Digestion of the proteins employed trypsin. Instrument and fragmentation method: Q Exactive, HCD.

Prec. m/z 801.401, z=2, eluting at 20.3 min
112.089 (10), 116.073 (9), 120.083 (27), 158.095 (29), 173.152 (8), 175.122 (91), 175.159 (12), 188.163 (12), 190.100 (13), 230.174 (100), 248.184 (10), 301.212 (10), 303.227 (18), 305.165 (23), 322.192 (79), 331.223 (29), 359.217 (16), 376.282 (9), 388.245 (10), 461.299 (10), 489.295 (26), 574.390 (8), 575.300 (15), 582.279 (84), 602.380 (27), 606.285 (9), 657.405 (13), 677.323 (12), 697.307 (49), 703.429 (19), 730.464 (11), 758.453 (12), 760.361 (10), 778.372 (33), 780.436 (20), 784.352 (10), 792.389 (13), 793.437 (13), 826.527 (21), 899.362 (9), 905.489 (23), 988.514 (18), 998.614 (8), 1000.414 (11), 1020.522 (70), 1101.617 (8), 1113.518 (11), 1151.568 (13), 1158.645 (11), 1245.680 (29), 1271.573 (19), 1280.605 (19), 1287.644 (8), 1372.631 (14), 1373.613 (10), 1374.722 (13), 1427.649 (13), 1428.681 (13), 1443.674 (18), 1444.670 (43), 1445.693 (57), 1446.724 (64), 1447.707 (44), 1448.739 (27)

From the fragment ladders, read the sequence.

The precursor ion (m/z 801.401, charge 2+) has a neutral mass of 1600.787 Da.

y ladder as read from the C-terminus, with water plus a proton (19.018) as the base:
y1 175.122: +156.104 = R
y2 322.192: +147.070 = F
y4 582.279: +260.087 = possibly E + M
y5 697.307: +115.028 = D
y7 899.362: +202.055 = possibly D + S
y8 1000.414: +101.052 = T
y(n) 1271.573: +271.159 = residues not identified by this step
Subtract the last y ion from the whole peptide (MH+): 330.22 = T with the terminal +229.16

With a proton (1.007) as the starting point, the b ladder from the N-terminus reads:
b1 331.223: +330.216 = T with the terminal +229.16
b2 388.245: +57.022 = G
b3 489.295: +101.050 = T
b4 602.380: +113.085 = L/I
b5 703.429: +101.049 = T
b7 905.489: +202.060 = possibly A + M, or D + S
b8 1020.522: +115.033 = D
b9 1151.568: +131.046 = M
b10 1280.605: +129.037 = E
Delta (MH+ - H2O - last b): 303.18 = possibly F + R

From these steps alone: (+229.16)-TGTLT[202.060 Da]DMEFR. L stands for leucine or isoleucine, which have the same mass.

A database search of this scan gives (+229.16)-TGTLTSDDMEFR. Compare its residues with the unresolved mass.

Gap 202.060 -> SD (202.059)
Peptide mass: 1600.761 Da (calculated).

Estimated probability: 0.99
Matched peaks: 112.09 is Imm-R-NH3, 120.08 is Imm-F, 158.10 is y1-NH3, 175.12 is y1, 230.17 is tag ion, 303.23 is a1, 305.17 is y2-NH3, 322.19 is y2, 331.22 is b1, 388.25 is b2, 461.30 is a3, 489.30 is b3, 574.39 is a4, 582.28 is y4, 602.38 is b4, 697.31 is y5, 703.43 is b5, 792.39 is prec-H2O 2+, 899.36 is y7, 905.49 is b7, 1000.41 is y8, 1020.52 is b8, 1151.57 is b9, 1271.57 is y11, 1280.61 is b10